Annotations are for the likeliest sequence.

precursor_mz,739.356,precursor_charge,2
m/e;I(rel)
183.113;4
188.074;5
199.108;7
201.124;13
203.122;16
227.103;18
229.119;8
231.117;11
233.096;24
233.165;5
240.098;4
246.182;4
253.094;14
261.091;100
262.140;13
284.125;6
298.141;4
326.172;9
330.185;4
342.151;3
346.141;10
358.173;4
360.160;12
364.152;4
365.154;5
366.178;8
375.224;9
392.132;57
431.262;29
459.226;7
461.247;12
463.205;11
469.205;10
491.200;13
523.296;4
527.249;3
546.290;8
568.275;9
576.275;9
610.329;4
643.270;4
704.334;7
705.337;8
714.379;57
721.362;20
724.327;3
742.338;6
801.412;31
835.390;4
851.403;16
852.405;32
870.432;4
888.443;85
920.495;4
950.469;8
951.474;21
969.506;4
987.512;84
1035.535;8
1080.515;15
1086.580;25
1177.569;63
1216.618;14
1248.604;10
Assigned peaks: 246.182 -> y2; 431.262 -> y4; 546.290 -> y5; 714.379 -> y7; 801.412 -> y8; 888.443 -> y9; 987.512 -> y10; 1086.580 -> y11; 261.091 -> b2; 392.132 -> b3; 491.200 -> b4; 870.432 -> y9-H2O; 969.506 -> y10-H2O; 233.096 -> a2; 463.205 -> a4; 203.122 -> internal MV-CO; 231.117 -> internal MV; 284.125 -> internal PAD; 330.185 -> internal MVV; 342.151 -> internal EMV-H2O; 360.160 -> internal EMV; 459.226 -> internal EMVV; 469.205 -> internal PADGQ; 568.275 -> internal PADGQV
Proposed peptides: {"MEMVVSSPADGQVK": 0.99}
Explained intensity: 59% | Cleavages seen: 9 of 13 | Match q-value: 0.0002 | Species: Saccharomyces cerevisiae | Precursor neutral mass: 1476.697 Da

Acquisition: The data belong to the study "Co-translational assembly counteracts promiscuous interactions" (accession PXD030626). The sample was obtained from Saccharomyces cerevisiae. The study asks whether structural motifs in yeast nucleoporins drive co-translational assembly of nuclear pore subcomplexes. Quantitative mass spectrometry of StrepII-tagged Nsp1 pull-downs compared complex composition between Nup57 wild-type and Nup57 mutant strains (alpha-beta domain deletion and CCS1 chimeras with Nup82). Experimental condition: material: affinity pull-down eluate. The protein sample was treated with trypsin for digestion. The instrument in this experiment was Orbitrap Fusion Lumos. Note that fragments of known charge are reported as if singly charged.